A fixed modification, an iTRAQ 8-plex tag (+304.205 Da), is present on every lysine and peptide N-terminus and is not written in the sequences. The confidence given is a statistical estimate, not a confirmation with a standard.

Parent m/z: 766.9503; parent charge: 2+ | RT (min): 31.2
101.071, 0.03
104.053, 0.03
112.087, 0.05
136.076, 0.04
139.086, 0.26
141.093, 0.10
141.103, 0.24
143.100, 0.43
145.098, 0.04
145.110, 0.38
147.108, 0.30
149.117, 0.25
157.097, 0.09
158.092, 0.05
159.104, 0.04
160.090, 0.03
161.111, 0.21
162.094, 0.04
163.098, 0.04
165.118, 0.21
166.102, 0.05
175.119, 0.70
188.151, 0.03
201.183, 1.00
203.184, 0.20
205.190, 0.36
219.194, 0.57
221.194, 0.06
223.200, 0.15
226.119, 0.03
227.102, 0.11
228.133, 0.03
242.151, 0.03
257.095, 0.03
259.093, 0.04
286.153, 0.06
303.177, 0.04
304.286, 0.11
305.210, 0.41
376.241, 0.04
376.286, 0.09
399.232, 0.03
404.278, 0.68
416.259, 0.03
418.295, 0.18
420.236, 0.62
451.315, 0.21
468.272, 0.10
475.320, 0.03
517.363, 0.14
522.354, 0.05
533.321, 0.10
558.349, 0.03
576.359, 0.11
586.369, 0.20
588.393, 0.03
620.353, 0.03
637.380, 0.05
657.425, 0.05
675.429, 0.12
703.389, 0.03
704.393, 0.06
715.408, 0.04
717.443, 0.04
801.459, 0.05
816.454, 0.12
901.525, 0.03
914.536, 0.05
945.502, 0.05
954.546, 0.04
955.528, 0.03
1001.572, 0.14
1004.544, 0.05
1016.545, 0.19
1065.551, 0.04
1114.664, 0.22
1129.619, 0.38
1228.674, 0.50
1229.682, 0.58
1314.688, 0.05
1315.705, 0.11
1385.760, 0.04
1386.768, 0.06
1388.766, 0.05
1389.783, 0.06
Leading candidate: VLAETEGILQR (prob. 0.99)
Mods: only the fixed ones; Chemical formula: C60[13C]7H117N18[15N]O21; Cleavages seen: 10 of 10; Residues the ladder does not order: none
Marked peaks: 175.119 is y1, 303.177 is y2, 416.259 is y3, 586.369 is y5, 715.408 is y6, 816.454 is y7, 945.502 is y8, 1016.545 is y9, 1129.619 is y10, 404.278 is b1, 517.363 is b2, 588.393 is b3, 717.443 is b4, 1004.544 is b7, 158.092 is y1-NH3, 286.153 is y2-NH3, 399.232 is y3-NH3, 376.286 is a1, 101.071 is immonium Q, 112.087 is immonium R-NH3, 305.210 is tag ion

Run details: Sample source (organism): Acanthochromis polyacanthus. Experimental condition: material: whole brain; time: juvenile, 5 weeks old; extract: protein, tryptic peptides, SCX fractionated; mixed channels: control and elevated CO2 (short-term, long-term, inter-generational) for sensitive and tolerant parental phenotypes. Peptides were generated by digestion with trypsin. Source instrument: Q Exactive HF.